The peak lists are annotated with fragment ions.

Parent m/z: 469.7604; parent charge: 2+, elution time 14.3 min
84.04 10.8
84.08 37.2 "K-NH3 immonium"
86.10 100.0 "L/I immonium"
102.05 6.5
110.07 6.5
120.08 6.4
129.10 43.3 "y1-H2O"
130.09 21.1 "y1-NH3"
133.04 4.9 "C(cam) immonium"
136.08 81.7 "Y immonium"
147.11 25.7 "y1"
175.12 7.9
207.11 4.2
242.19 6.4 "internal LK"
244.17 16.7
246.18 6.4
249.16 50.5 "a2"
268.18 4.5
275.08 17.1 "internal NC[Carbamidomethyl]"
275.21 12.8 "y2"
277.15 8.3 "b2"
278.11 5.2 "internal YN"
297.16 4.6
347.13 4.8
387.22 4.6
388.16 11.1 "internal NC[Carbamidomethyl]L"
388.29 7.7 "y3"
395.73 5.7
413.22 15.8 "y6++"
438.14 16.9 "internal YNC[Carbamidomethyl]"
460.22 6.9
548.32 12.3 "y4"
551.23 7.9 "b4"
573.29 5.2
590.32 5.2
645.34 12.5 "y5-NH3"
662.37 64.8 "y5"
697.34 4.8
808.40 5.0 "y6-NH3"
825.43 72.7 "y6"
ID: IYNC[Carbamidomethyl]LKK - 99%
Chemical formula: C42H71N11O11S; Calculated monoisotopic mass: 937.5055 Da; Precursor error: +0.8 ppm; Intensity explained: 85%; Bonds covered: 6 of 6; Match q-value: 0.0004; Organism: Pisum sativum; Neutral mass: 937.506 Da; Order not shown by the fragments: none

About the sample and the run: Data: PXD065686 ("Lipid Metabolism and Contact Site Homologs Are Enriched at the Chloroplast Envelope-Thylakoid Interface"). The biological source of the sample is Lathyrus oleraceus. Recorded for this sample: material: chloroplast membrane fraction; extract: sucrose gradient membrane fraction, in-gel tryptic digest. The protein sample was treated with trypsin for digestion. Acquired on Orbitrap Eclipse.